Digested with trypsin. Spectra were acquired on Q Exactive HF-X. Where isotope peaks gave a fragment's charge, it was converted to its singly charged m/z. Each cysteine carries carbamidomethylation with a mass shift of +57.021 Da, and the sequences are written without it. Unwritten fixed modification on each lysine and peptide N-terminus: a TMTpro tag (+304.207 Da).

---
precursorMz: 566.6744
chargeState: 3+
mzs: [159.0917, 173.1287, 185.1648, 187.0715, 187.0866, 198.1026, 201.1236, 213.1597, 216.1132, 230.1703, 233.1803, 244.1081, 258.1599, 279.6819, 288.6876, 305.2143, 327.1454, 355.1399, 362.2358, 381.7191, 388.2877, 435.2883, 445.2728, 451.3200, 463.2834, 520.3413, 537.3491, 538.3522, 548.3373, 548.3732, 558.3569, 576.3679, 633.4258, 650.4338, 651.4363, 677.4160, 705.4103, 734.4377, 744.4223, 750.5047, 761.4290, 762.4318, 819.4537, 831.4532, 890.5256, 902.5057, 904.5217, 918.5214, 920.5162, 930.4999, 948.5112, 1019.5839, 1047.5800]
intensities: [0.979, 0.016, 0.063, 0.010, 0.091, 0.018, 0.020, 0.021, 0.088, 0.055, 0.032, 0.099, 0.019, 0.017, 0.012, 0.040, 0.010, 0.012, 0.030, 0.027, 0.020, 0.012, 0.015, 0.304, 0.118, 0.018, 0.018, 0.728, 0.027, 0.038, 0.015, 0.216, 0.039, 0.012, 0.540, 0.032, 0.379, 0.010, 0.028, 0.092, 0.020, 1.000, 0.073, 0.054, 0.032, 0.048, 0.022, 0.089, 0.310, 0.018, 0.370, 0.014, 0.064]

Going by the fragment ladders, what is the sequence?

From precursor m/z 566.6744 and charge 3+, the neutral mass comes to 1697.001 Da.

The y series goes from the C-terminus, and its starting value is water plus a proton (19.018):
y1 451.3200: +432.3022 = K(+304.21)
y2 538.3522: +87.0322 = S
y3 651.4363: +113.0841 = L/I
y4 750.5047: +99.0684 = V
From the last y ion up to MH+: 947.50 = a gap, not read here

b ladder as read from the N-terminus, with a proton (1.007) as the base:
b1 362.2358: +361.2285 = G with the terminal +304.21
b2 463.2834: +101.0476 = T
b3 576.3679: +113.0845 = L/I
b4 705.4103: +129.0424 = E
b5 762.4318: +57.0215 = G
b6 948.5112: +186.0794 = W
b7 1047.5800: +99.0688 = V
From the last b ion to the whole peptide (MH+ - H2O): 632.42 = a gap, not read here

GTLEGWVLSK is the matched peptide, and its calculated mass is 1697.001 Da. Telling L from I takes more than these masses.

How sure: 0.99
Interpreted peaks: [(451.3200, "y1 +K"), (538.3522, "y2 +S"), (651.4363, "y3 +L"), (750.5047, "y4 +V"), (362.2358, "b1 +G"), (463.2834, "b2 +T"), (576.3679, "b3 +L"), (705.4103, "b4 +E"), (762.4318, "b5 +G"), (948.5112, "b6 +W"), (1047.5800, "b7 +V"), (520.3413, "y2-H2O"), (633.4258, "y3-H2O"), (445.2728, "b2-H2O"), (558.3569, "b3-H2O"), (744.4223, "b5-H2O"), (930.4999, "b6-H2O"), (435.2883, "a2"), (548.3732, "a3"), (677.4160, "a4"), (734.4377, "a5"), (920.5162, "a6"), (1019.5839, "a7"), (173.1287, "LS-CO internal"), (185.1648, "VL-CO internal"), (187.0715, "EG internal"), (201.1236, "LS internal"), (213.1597, "VL internal"), (216.1132, "GW-CO internal"), (244.1081, "GW internal"), (159.0917, "imm W"), (305.2143, "tag ion")]